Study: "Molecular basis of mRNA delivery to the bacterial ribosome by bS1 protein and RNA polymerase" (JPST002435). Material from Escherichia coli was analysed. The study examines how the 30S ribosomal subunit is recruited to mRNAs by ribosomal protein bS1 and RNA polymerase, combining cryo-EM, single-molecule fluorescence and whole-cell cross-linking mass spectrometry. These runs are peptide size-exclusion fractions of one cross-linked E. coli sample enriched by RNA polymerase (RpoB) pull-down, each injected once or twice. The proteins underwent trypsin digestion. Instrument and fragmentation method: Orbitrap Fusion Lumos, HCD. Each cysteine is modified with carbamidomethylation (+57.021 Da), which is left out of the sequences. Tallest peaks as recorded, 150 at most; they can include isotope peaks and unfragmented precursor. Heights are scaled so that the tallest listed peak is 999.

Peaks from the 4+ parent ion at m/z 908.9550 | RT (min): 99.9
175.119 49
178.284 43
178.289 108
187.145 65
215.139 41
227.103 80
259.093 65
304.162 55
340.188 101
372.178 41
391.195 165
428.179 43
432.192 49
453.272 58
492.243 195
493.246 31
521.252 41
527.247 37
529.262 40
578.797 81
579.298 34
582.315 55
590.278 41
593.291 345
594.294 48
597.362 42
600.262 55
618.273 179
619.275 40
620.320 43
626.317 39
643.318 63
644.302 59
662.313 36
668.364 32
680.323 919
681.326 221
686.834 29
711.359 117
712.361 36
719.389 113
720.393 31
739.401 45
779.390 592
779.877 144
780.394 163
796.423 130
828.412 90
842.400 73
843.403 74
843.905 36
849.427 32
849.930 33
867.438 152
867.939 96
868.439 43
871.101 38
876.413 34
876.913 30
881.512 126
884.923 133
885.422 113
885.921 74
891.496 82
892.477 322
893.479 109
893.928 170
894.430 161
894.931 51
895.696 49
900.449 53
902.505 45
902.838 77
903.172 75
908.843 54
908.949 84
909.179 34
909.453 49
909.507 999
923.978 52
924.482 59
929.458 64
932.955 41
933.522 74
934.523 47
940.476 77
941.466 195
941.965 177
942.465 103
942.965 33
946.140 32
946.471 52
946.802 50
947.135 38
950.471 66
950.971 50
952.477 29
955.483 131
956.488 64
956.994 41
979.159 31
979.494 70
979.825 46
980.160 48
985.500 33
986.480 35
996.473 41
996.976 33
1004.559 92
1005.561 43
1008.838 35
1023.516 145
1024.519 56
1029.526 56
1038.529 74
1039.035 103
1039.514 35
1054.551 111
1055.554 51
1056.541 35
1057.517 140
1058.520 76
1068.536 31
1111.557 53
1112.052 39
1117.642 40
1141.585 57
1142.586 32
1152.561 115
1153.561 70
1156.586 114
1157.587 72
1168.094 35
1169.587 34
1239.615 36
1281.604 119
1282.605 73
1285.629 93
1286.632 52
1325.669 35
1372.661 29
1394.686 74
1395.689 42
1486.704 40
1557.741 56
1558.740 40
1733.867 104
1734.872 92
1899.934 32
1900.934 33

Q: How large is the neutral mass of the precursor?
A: 3631.791 Da; that is (m/z − 1.00728) times 4.

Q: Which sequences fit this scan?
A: TLGCWPLTGAVESNAQTLPEIIEEMLVSTTSER (confidence 99%)

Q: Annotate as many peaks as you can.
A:
m/z 680.323: y6
m/z 779.390: y7
m/z 593.291: y5
m/z 892.477: y8
m/z 681.326: y6 M+1
m/z 492.243: y4
m/z 618.273: b5
m/z 391.195: y3
m/z 780.394: y7 M+1
m/z 867.438: y15 2+
m/z 1023.516: y9
m/z 1057.517: b10
m/z 1281.604: y11
m/z 711.359: int. PEIIEE
m/z 1152.561: y10
m/z 1156.586: b11
m/z 893.479: y8 M+1
m/z 1733.867: y15
m/z 1039.035: y18 2+ M+1
m/z 340.188: int. LPE
m/z 867.939: y15 2+ M+1
m/z 1285.629: b12
m/z 1734.872: y15 M+1
m/z 828.412: b7
m/z 908.949: precursor 4+
m/z 227.103: int. PE
m/z 1058.520: b10 M+1
m/z 1038.529: y18 2+
m/z 1394.686: y12
m/z 1282.605: y11 M+1
m/z 1157.587: b11 M+1
m/z 1153.561: y10 M+1
m/z 259.093: int. EE
m/z 187.145: a2
m/z 929.458: b8
m/z 924.482: y16 2+ M+1
m/z 453.272: int. LPEI
m/z 1024.519: y9 M+1
m/z 1029.526: y18-H2O 2+
m/z 1557.741: b15
m/z 582.315: int. PEIIE
m/z 600.262: b5-H2O
m/z 304.162: y2
m/z 923.978: y16 2+
m/z 1286.632: b12 M+1
m/z 432.192: b4
m/z 175.119: y1
m/z 594.294: y5 M+1
m/z 868.439: y15 2+ M+2
m/z 1395.689: y12 M+1
m/z 215.139: b2
m/z 590.278: a5
m/z 372.178: int. IEE
m/z 619.275: b5 M+1
m/z 1486.704: b14
m/z 1558.740: b15 M+1
m/z 662.313: y6-H2O
m/z 712.361: int. PEIIEE M+1
m/z 1039.514: b10-H2O
m/z 986.480: b9
m/z 1900.934: b18 M+1
m/z 1899.934: b18
m/z 493.246: y4 M+1
m/z 1372.661: b13
Probably co-isolated: AGKPLLIIAEDVEGEALATLVVNTMR (3+, m/z 908.51): y4 521.252, y5 620.320, y6 719.389, y8 933.522, y9 1004.559, y10 1117.642